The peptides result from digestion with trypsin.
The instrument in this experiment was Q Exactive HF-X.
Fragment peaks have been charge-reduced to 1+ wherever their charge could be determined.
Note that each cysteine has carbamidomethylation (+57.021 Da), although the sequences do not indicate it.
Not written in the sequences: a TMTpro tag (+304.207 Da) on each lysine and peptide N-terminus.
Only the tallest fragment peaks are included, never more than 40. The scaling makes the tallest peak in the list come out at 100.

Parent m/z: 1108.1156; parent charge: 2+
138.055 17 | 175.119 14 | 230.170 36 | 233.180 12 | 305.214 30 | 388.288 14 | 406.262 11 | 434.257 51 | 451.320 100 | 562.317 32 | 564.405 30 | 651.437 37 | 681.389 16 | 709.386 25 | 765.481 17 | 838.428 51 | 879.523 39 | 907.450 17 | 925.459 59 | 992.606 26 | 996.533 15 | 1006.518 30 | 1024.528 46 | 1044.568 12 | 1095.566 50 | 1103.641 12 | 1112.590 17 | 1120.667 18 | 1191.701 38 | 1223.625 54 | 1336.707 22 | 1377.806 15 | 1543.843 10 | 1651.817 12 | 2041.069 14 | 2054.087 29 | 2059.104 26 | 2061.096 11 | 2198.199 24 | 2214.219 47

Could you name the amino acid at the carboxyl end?
The residue is lysine (K).

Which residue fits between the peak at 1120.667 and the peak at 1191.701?
The match is alanine (A): gap 71.034, residue mass 71.037.

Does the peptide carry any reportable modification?
No modifications to list.

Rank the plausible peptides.
1. EQFESVAQLNNSLK (confidence 0.99)

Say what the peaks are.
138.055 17 n/a | 175.119 14 n/a | 230.170 36 n/a | 233.180 12 n/a | 305.214 30 cleaved tag | 388.288 14 n/a | 406.262 11 a(1) | 434.257 51 b(1) | 451.320 100 y(1) | 562.317 32 b(2) | 564.405 30 y(2) | 651.437 37 y(3) | 681.389 16 a(3) | 709.386 25 b(3) | 765.481 17 y(4) | 838.428 51 b(4) | 879.523 39 y(5) | 907.450 17 b(5)-H2O | 925.459 59 b(5) | 992.606 26 y(6) | 996.533 15 a(6) | 1006.518 30 b(6)-H2O | 1024.528 46 b(6) | 1044.568 12 n/a | 1095.566 50 b(7) | 1103.641 12 y(7)-NH3 | 1112.590 17 n/a | 1120.667 18 y(7) | 1191.701 38 y(8) | 1223.625 54 b(8) | 1336.707 22 b(9) | 1377.806 15 y(10) | 1543.843 10 n/a | 1651.817 12 b(12) | 2041.069 14 n/a | 2054.087 29 n/a | 2059.104 26 n/a | 2061.096 11 n/a | 2198.199 24 n/a | 2214.219 47 n/a